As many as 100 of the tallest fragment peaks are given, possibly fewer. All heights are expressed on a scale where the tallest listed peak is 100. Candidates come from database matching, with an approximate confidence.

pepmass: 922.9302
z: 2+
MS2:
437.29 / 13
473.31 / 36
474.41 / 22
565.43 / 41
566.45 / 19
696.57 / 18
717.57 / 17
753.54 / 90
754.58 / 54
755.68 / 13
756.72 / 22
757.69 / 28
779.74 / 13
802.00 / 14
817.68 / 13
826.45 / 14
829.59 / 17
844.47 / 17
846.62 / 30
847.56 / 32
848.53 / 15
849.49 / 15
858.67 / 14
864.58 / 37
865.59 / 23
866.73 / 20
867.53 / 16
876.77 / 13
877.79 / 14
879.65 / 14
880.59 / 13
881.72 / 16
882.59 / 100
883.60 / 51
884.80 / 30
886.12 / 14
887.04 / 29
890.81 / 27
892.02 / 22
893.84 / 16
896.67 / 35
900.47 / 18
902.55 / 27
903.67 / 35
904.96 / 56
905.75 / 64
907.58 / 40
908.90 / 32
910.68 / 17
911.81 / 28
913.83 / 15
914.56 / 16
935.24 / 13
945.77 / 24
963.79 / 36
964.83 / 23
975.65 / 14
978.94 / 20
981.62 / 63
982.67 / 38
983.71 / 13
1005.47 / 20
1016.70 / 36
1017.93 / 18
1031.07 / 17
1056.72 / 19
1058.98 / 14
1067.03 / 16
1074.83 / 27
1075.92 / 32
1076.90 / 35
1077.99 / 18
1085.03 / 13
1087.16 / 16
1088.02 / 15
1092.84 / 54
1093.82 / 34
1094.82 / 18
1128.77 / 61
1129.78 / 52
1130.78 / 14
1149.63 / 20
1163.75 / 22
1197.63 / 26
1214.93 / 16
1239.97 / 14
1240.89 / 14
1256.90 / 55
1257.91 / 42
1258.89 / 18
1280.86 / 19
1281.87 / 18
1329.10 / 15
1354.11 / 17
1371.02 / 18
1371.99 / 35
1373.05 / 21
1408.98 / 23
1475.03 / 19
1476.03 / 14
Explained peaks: [(437.29, "y3 +FDR"), (565.43, "y4 +Q"), (696.57, "y5 +M"), (753.54, "y6 +G"), (882.59, "y7 +E"), (981.62, "y8 +V"), (1128.77, "y9 +F"), (1256.90, "y10 +Q"), (779.74, "y13++ +STL"), (879.65, "y15++ +AE"), (717.57, "b7"), (864.58, "b8 +F"), (963.79, "b9 +V"), (1092.84, "b10 +E"), (1280.86, "b12 +GM"), (1408.98, "b13 +Q"), (846.62, "b8-H2O"), (566.45, "y4 M+1"), (754.58, "y6 M+1"), (883.60, "y7 M+1"), (964.83, "b9 M+1"), (982.67, "y8 M+1"), (1093.82, "b10 M+1"), (1129.78, "y9 M+1"), (1257.91, "y10 M+1"), (1281.87, "b12 M+1")]
Call: SAESTLQFVEGMQFDR
Certainty: confident, 99%
PTMs: none
Chemical formula: C79H121N21O28S
Calculated mass: 1843.8411 Da
Precursor error: +2.6 ppm
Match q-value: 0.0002
Observed mass: 1843.846 Da

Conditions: The specimen is from Selaginella moellendorffii. The sample: run type: fraction series; material: green tissue; extract: native protein extract, size exclusion chromatography; fraction: SEC fraction 04. The proteins were cleaved with trypsin. Instrument = Orbitrap Fusion Lumos. MS2 resolution: low (0.5 m/z tolerance).